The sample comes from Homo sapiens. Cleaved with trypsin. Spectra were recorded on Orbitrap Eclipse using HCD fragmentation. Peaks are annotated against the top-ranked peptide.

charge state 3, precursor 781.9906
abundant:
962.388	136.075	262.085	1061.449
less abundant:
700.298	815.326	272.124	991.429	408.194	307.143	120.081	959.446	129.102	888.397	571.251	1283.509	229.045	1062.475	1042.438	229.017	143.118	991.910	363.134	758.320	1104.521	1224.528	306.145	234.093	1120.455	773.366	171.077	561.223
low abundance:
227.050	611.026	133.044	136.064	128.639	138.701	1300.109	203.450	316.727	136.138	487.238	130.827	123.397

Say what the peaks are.
962.388  y7
136.075  imm. Y
262.085  b2
1061.449  y8
700.298  y5
815.326  y6
991.429  y15 2+
408.194  y3
307.143  y2
120.081  imm. F
129.102  y1-H2O
571.251  y4
1283.509  b10
363.134  b3
758.320  internal-PC(+57.02)KENE
1224.528  y9
234.093  a2
1120.455  b9
133.044  imm. C(cam)
487.238  internal-TPC(+57.02)K

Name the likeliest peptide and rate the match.
TC(+57.02)TPC(+57.02)KENEYVFDEYTC(+57.02)K
Confidence: very high, 99%